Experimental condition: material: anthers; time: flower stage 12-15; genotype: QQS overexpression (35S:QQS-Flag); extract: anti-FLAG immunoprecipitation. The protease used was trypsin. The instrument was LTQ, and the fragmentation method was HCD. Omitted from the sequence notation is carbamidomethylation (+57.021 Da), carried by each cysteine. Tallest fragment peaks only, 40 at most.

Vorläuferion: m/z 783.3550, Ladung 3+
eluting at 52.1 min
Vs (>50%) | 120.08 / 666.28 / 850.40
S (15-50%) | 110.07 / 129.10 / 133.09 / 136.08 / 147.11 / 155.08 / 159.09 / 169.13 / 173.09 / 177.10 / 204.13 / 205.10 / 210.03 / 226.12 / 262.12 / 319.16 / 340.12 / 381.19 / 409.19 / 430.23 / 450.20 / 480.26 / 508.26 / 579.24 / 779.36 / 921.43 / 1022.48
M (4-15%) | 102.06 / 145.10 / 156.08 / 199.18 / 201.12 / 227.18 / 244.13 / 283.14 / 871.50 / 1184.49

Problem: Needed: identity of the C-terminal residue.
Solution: That is lysine (K).

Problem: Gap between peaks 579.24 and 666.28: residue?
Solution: A difference of 87.04 is observed; it matches serine (S), residue mass 87.03.

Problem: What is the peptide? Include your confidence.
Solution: GFGFVNFNDEGAATAAISEMDGK - 99%

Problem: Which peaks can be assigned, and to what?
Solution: 102.06 (Imm-E) | 120.08 (Imm-F) | 129.10 (y1-18) | 145.10 (int(AT-28)) | 147.11 (y1) | 155.08 (int(AT-18)) | 173.09 (int(AT)) | 177.10 (a2) | 201.12 (int(IS)) | 204.13 (y2) | 205.10 (b2) | 226.12 (int(AAT-18)) | 244.13 (int(AAT)) | 262.12 (b3) | 319.16 (y3) | 381.19 (a4) | 409.19 (b4) | 450.20 (y4) | 480.26 (a5) | 508.26 (b5) | 579.24 (y5) | 666.28 (y6) | 779.36 (y7) | 850.40 (y8) | 921.43 (y9) | 1022.48 (y10) | 1184.49 (b11)

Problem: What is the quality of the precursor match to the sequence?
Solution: m/z (calc) = 783.3548; error = +0.2 ppm.

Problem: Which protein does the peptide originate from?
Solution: Glycine-rich RNA-binding protein 2, mitochondrial (RBG2, Q9SVM8), residues 77 to 99; number of other genes with the same peptide: 2.